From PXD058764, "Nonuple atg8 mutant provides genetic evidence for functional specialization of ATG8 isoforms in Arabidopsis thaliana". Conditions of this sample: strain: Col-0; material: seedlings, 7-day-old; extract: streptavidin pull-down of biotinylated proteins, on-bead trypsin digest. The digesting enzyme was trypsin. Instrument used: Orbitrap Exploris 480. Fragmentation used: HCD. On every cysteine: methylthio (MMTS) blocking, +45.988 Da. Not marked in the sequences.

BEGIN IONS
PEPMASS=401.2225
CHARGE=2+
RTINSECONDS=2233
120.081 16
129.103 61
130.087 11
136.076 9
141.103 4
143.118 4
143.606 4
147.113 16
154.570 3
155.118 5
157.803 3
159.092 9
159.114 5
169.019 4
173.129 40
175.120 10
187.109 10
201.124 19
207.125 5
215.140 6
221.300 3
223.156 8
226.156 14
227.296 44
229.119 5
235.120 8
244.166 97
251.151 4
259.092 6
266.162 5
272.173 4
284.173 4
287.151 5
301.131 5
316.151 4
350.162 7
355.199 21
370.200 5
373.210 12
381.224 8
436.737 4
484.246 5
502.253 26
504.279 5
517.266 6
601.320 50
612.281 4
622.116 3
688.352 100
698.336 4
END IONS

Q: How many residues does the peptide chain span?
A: Residue count: 7.

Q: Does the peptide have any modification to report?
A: No, none.

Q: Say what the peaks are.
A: 147.113 y1 | 244.166 y2 | 373.210 y3 | 502.253 y4 | 601.320 y5 | 688.352 y6 | 201.124 b2 | 129.103 y1-H2O | 130.087 y1-NH3 | 226.156 y2-H2O | 355.199 y3-H2O | 484.246 y4-H2O | 173.129 a2 | 159.114 SV-CO internal | 187.109 SV internal | 229.119 VE internal | 259.092 EE internal | 316.151 SVE internal

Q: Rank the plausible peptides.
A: LSVEEPK 99%

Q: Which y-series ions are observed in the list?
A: y1, y2, y3, y4, y5 and y6.

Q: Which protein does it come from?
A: (thale cress) hypothetical protein (AT9943_LOCUS19757, A0A7G2FCN3), residues 188 to 194; the same sequence is also encoded elsewhere (other genes: 2).

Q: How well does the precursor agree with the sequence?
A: The deviation from the calculated m/z of 401.2213 is +3.1 ppm.

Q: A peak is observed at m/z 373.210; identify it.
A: That peak, m/z 373.210, is y3: the last 3 residues (EPK), charge 1+.